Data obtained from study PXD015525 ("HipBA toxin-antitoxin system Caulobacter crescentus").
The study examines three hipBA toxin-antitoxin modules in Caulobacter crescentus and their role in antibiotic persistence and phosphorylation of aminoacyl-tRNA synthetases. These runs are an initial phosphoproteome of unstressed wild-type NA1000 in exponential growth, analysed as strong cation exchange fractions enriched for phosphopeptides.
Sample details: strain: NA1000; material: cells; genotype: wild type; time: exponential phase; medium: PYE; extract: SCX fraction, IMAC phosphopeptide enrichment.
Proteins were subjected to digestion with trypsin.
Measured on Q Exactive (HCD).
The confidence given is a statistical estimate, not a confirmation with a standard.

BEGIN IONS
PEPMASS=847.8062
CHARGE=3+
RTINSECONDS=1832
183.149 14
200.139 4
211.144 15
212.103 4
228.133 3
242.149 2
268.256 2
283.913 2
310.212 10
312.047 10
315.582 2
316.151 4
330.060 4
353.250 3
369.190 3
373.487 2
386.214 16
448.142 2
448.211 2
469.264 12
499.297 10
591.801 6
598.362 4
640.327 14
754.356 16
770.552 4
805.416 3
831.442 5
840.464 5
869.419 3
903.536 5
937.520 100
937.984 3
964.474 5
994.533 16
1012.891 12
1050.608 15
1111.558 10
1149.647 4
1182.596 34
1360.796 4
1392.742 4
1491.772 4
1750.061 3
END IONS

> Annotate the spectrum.
y3 +PNR at 386.21; y4 +L at 499.30; y5 +V at 598.36; y8 +NGA at 840.46; y9 +P at 937.52; y9++ at 469.26; y10 +L at 1050.61; b7 at 754.36; b10 +PLF at 1111.56; b11 +A at 1182.60; b11++ at 591.80; b12++ +P at 640.33; b13 +L at 1392.74; y3-NH3 at 369.19; int(PL-CO) at 183.15; int(PL) at 211.14; int(PN) at 212.10; int(GAV) at 228.13; int(PLV) at 310.21

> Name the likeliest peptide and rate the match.
MLTAAHEPLFAPLVLPNGAVLPNR
Confidence: 99%